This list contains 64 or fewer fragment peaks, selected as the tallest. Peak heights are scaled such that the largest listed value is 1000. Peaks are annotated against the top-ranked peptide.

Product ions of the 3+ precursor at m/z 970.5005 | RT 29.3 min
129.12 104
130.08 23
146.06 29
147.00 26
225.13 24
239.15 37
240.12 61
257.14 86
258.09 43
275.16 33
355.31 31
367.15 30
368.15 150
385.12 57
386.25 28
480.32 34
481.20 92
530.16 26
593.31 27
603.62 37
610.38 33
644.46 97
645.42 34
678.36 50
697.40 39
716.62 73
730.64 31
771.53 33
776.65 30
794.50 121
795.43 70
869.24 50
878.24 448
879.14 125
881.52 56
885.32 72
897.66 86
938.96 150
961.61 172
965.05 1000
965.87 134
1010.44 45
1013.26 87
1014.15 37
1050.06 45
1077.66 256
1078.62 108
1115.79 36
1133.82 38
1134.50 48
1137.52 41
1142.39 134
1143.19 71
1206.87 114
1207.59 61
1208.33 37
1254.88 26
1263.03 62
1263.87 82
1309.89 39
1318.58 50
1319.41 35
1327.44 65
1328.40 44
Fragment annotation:
| m/z | ion |
|---|---|
| 275.16 | y2 +QK |
| 697.40 | y6 |
| 794.50 | y7 +P |
| 881.52 | y8 +S |
| 1077.66 | y10 +PV |
| 603.62 | y11 2+ +K |
| 716.62 | y13 2+ +PE |
| 878.24 | y16 2+ +PPE |
| 1013.26 | y19 2+ +AAK |
| 1142.39 | y21 2+ +EE |
| 1206.87 | y22 2+ +E |
| 1327.44 | y24 2+ +QL |
| 257.14 | b2 +QQ |
| 385.12 | b3 +Q |
| 644.46 | b17 3+ |
| 239.15 | b2-H2O |
| 240.12 | b2-NH3 |
| 367.15 | b3-H2O |
| 368.15 | b3-NH3 |
| 480.32 | b4-H2O |
| 481.20 | b4-NH3 |
| 610.38 | b5-NH3 |
| 1010.44 | b9-NH3 |
| 1137.52 | b10-H2O |
| 129.12 | y1-H2O or b2 2+ |
| 795.43 | y7 isotope |
| 1078.62 | y10 isotope |
Ranking:
  QQQLEEEAAKPPEPEKPVSPPPVEQK [0.99]
Formula: C128H205N33O44
Intensity explained: 46%
Cleavages seen: 14 of 25
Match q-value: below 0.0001
Protein: Nuclear receptor corepressor 1 (Ncor1, Q60974)
Location: 206-231
Protein's organism: Mus musculus
Residues whose order the peaks leave open: A8-K10, P11-E13, P14-E15, P21-E24, Q25-K26

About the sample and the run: Biological source: Mus musculus. The study examines the order of chromatin and transcription changes during X chromosome loss of activity, induced by doxycycline-driven Xist expression in female mouse embryonic stem cells. To find HDAC3 interaction partners, anti-FLAG immunoprecipitations from endogenously 3xFLAG-tagged HDAC3 cells were compared with untagged parental cells by label-free mass spectrometry, in five replicates each. Recorded for this sample: strain: TX1072 female embryonic stem cell line or derived clone; material: embryonic stem cell nuclear extract; extract: anti-FLAG immunoprecipitation, on-bead digest. Peptides were generated by digestion with trypsin. MS/MS on Orbitrap Fusion, fragmentation by HCD. Expect fragment mass errors of up to 0.5 m/z.